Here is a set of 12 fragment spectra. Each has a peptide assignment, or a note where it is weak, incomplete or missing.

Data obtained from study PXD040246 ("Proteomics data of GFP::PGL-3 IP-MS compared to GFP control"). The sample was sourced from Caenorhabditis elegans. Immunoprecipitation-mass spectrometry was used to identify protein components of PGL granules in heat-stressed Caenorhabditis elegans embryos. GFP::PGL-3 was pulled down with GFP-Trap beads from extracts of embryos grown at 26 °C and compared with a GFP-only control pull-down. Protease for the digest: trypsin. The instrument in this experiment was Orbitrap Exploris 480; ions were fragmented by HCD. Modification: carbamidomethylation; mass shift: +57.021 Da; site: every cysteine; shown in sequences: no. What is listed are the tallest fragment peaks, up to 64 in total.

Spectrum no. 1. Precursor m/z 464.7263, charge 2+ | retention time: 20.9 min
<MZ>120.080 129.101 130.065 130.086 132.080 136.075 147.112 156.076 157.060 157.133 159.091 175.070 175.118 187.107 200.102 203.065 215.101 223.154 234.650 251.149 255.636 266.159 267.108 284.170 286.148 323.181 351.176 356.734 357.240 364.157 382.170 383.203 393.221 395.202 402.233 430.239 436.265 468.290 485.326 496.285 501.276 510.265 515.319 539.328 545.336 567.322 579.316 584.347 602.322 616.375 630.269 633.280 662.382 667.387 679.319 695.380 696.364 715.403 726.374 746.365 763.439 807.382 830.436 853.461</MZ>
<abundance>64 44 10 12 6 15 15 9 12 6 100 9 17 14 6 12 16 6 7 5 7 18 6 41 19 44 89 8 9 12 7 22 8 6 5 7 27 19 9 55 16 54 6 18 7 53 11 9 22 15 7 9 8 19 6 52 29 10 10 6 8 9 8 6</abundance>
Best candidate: SDFIM[Oxidation]TAK (confidence 90%)
Precursor error: +0.9 ppm; Cleavages seen: 3 of 7; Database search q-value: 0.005
What each peak is:
147.112 y1
579.316 y5
726.374 y6
203.065 b2
129.101 y1-H2O
130.086 y1-NH3
402.233 y4-CH4SO
515.319 y5-CH4SO
175.070 a2
120.080 Imm-F

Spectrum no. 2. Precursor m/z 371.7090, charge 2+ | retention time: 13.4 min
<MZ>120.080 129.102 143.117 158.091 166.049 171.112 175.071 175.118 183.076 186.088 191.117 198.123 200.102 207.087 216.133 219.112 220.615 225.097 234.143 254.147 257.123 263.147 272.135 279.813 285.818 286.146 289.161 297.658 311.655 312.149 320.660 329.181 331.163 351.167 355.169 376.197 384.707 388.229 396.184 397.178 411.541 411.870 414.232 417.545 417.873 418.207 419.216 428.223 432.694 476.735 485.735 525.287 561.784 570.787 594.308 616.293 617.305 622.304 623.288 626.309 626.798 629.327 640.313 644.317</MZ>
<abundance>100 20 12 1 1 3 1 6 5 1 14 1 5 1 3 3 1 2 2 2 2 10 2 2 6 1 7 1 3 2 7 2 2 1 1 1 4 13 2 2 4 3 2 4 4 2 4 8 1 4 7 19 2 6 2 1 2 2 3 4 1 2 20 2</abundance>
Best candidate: LGKDPNV (confidence 80%)
What each peak is:
329.181 y3
629.327 y6
171.112 b2
414.232 b4
143.117 a2

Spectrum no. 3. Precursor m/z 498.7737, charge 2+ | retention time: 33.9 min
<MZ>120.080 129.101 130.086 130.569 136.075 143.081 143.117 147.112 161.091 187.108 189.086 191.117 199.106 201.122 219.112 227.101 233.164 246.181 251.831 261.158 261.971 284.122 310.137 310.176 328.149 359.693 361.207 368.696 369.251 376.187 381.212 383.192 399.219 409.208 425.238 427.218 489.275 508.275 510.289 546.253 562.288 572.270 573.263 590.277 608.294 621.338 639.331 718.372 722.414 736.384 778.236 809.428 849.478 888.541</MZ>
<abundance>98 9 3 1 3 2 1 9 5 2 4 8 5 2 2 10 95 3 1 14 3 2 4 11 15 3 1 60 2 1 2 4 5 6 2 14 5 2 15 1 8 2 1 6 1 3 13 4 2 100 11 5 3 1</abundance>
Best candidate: FLPETVYK (confidence 99%)
Precursor error: +0.1 ppm; Cleavages seen: 6 of 7; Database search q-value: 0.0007
What each peak is:
147.112 y1
310.176 y2
510.289 y4
639.331 y5
736.384 y6
368.696 y6^2
425.238 y7^2
261.158 b2
129.101 y1-H2O
130.086 y1-NH3
718.372 y6-H2O
359.693 y6-H2O^2
233.164 a2
199.106 int(PE-CO)
201.122 int(TV)
227.101 int(PE)
310.137 int(PET-H2O)
328.149 int(PET)
427.218 int(PETV)
590.277 int(PETVY)
120.080 Imm-F
136.075 Imm-Y

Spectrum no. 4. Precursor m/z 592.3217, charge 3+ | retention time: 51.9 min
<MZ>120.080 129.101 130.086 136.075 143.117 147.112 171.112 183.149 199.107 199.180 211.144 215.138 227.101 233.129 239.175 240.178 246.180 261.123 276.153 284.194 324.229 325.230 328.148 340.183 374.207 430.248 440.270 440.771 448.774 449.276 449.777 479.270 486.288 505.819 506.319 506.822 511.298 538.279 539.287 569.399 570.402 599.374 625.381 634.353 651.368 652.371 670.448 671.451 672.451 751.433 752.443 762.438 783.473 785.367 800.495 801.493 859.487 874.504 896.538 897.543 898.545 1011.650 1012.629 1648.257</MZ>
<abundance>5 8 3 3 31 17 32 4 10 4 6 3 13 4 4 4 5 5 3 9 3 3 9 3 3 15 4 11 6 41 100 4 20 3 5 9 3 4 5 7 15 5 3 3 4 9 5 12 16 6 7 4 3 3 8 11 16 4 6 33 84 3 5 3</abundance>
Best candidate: ELVSSEGTIPYIPLEK (confidence 90%)
Precursor error: +1.8 ppm; Cleavages seen: 6 of 15; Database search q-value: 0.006
What each peak is:
147.112 y1
276.153 y2
486.288 y4
599.374 y5
762.438 y6
859.487 y7
430.248 y7^2
129.101 y1-H2O
130.086 y1-NH3
785.367 b8-H2O
215.138 a2
136.075 Imm-Y

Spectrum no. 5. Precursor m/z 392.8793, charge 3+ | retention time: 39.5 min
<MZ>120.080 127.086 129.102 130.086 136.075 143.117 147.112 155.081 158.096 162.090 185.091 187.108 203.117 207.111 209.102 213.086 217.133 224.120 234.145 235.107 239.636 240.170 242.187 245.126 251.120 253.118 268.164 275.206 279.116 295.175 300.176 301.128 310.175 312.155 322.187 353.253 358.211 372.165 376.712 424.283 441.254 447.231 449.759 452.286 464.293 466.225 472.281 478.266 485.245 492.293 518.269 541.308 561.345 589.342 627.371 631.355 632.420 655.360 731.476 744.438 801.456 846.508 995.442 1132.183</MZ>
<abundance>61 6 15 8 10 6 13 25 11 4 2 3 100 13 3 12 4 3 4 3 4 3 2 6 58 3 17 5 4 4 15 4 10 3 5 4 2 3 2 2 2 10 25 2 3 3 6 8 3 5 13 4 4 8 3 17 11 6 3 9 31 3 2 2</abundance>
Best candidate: FMPGLLAHYK (confidence 99%)
Precursor error: -0.1 ppm; Cleavages seen: 8 of 9; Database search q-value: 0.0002
What each peak is:
147.112 y1
310.175 y2
447.231 y3
224.120 y3^2
518.269 y4
631.355 y5
744.438 y6
801.456 y7
449.759 y8^2
300.176 y8^3
279.116 b2
129.102 y1-H2O
130.086 y1-NH3
251.120 a2
127.086 int(PG-CO)
155.081 int(PG)
209.102 int(AH)
268.164 int(PGL)
301.128 int(HY)
322.187 int(LAH)
372.165 int(AHY)
452.286 int(PGLLA)
485.245 int(LAHY)
589.342 int(PGLLAH)
120.080 Imm-F
136.075 Imm-Y

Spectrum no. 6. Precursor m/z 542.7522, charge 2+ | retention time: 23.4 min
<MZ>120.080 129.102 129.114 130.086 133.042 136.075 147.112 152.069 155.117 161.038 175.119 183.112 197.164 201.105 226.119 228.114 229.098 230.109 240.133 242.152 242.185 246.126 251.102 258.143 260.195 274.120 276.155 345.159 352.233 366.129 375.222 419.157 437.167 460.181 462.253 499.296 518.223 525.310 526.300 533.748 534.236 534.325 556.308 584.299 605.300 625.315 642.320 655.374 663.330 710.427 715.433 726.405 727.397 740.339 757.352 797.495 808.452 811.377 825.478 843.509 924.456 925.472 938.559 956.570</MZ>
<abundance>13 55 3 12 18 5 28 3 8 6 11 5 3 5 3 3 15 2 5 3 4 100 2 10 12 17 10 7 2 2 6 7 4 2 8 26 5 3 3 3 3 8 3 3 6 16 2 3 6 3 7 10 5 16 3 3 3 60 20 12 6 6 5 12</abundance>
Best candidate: CLADYSVEK (confidence 99%)
Precursor error: -0.8 ppm; Cleavages seen: 8 of 8; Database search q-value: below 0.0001
What each peak is:
147.112 y1
276.155 y2
375.222 y3
462.253 y4
625.315 y5
740.339 y6
811.377 y7
924.456 y8
274.120 b2
345.159 b3
460.181 b4
129.102 y1-H2O
130.086 y1-NH3
258.143 y2-H2O
133.042 a1
246.126 a2
533.748 p-H2O^2
534.236 p-NH3^2
251.102 int(YS)
366.129 int(DYS)
437.167 int(ADYS)
136.075 Imm-Y

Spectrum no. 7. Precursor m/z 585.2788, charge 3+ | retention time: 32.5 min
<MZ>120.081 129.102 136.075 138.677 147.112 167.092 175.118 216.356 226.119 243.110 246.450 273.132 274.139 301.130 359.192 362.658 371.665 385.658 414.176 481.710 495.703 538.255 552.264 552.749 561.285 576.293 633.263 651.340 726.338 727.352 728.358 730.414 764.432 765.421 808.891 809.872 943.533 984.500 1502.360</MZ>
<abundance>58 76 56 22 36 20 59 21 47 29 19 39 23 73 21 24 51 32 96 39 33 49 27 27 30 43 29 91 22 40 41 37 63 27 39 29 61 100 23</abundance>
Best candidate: HYASSSHGYILTFDR (confidence 99%)
Precursor error: -4.2 ppm; Cleavages seen: 9 of 14; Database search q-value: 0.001
What each peak is:
175.118 y1
538.255 y4
651.340 y5
764.432 y6
984.500 y8
561.285 y9^2
727.352 y13^2
808.891 y14^2
301.130 b2
633.263 b6
385.658 b7^2
414.176 b8^2
495.703 b9^2
273.132 a2
120.081 Imm-F
136.075 Imm-Y

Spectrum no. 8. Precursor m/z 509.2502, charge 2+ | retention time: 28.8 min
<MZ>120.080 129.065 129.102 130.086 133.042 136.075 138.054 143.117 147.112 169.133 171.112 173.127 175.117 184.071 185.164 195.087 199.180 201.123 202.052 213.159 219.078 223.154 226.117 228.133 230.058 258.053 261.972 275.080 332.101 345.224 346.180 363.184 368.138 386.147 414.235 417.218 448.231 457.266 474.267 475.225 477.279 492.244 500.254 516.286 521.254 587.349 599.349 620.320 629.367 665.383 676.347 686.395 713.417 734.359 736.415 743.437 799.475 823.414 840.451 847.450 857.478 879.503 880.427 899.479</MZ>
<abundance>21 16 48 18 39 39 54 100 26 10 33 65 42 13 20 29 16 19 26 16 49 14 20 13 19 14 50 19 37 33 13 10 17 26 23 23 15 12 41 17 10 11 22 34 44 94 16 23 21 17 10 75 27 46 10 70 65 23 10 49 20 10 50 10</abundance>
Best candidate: HGFIDCIR (confidence 90%)
Precursor error: -0.3 ppm; Cleavages seen: 5 of 7; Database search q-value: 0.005
What each peak is:
175.117 y1
448.231 y3
676.347 y5
823.414 y6
880.427 y7
195.087 b2
500.254 p-H2O^2
120.080 Imm-F
133.042 Imm-C(cam)

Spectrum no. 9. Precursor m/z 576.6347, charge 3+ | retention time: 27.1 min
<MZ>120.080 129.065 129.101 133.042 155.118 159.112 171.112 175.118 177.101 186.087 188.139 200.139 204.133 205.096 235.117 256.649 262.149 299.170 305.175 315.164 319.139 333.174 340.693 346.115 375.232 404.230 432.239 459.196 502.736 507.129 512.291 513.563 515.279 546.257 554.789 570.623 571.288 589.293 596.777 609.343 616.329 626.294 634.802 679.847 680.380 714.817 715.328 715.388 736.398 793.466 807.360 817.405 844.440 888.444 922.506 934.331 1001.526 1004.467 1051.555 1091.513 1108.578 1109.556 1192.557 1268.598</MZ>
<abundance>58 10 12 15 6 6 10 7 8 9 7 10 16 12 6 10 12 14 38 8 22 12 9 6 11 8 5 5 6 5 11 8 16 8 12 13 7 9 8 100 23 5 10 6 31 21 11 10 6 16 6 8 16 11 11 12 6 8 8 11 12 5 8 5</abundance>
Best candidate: QQINDKLADIEQQGK (confidence 90%)
Precursor error: -1.6 ppm; Cleavages seen: 7 of 14; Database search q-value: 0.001
What each peak is:
204.133 y2
589.293 y5
817.405 y7
888.444 y8
1001.526 y9
679.847 y12^2
736.398 y13^2
129.101 y1-H2O
315.164 y3-NH3
571.288 y5-H2O

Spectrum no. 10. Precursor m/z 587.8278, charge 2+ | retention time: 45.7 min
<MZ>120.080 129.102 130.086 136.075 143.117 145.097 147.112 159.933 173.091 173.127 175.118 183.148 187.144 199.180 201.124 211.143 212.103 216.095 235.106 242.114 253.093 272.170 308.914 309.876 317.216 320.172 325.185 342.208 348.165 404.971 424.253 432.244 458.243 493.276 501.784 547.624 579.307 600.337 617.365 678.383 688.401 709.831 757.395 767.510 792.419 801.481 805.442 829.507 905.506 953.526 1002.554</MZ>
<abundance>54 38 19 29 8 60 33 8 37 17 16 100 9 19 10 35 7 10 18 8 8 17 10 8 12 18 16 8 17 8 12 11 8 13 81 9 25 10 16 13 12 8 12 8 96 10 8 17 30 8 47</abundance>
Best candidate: TAPINVFDAVK (confidence 99%)
Precursor error: +1.4 ppm; Cleavages seen: 8 of 10; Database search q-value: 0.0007
What each peak is:
147.112 y1
317.216 y3
432.244 y4
579.307 y5
678.383 y6
792.419 y7
905.506 y8
1002.554 y9
501.784 y9^2
173.091 b2
129.102 y1-H2O
130.086 y1-NH3
493.276 y9-NH3^2
145.097 a2
183.148 int(PI-CO)
211.143 int(PI)
325.185 int(PIN)
424.253 int(PINV)
120.080 Imm-F

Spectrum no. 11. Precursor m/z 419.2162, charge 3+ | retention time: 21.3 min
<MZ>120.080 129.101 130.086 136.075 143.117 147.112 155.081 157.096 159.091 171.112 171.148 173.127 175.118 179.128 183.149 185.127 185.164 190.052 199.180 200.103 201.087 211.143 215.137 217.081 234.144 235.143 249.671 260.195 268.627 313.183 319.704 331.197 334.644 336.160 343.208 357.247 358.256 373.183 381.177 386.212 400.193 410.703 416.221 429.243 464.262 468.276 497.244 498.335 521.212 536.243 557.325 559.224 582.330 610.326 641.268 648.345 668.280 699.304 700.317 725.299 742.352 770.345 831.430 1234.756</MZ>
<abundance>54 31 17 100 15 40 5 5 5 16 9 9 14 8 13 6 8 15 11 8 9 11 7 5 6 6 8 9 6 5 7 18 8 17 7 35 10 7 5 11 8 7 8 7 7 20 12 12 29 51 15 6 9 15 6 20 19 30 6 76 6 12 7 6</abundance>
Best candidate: YRTDYAEPLK (confidence 99%)
Precursor error: +1.8 ppm; Cleavages seen: 6 of 9; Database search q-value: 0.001
What each peak is:
147.112 y1
260.195 y2
357.247 y3
179.128 y3^2
557.325 y5
536.243 b4
268.627 b4^2
699.304 b5
770.345 b6
129.101 y1-H2O
130.086 y1-NH3
468.276 y4-H2O
742.352 a6
373.183 int(RTD)
136.075 Imm-Y

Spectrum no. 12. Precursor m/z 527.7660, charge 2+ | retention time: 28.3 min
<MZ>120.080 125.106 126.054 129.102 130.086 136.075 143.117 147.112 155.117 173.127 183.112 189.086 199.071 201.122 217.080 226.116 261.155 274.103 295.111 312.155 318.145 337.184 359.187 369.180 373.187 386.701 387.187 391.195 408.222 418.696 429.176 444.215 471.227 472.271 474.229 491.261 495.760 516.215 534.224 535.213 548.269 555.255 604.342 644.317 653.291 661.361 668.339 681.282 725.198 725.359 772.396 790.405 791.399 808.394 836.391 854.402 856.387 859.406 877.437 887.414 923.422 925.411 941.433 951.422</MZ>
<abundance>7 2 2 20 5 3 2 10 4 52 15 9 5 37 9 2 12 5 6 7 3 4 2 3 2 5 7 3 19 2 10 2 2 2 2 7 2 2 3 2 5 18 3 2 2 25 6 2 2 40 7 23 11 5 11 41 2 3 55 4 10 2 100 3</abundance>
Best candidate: ISEGLM[Oxidation]FNK (confidence 99%)
Precursor error: +0.9 ppm; Cleavages seen: 8 of 8; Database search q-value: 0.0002
What each peak is:
147.112 y1
261.155 y2
408.222 y3
555.255 y4
668.339 y5
725.359 y6
854.402 y7
941.433 y8
201.122 b2
387.187 b4
129.102 y1-H2O
130.086 y1-NH3
391.195 y3-NH3
491.261 y4-CH4SO
604.342 y5-CH4SO
661.361 y6-CH4SO
790.405 y7-CH4SO
836.391 y7-H2O
418.696 y7-H2O^2
877.437 y8-CH4SO
923.422 y8-H2O
183.112 b2-H2O
312.155 b3-H2O
173.127 a2
495.760 p-CH4SO^2
189.086 int(SE-CO)
199.071 int(SE-H2O)
217.080 int(SE)
274.103 int(SEG)
295.111 int(M[Oxidation]F)
318.145 int(GLM[Oxidation])
120.080 Imm-F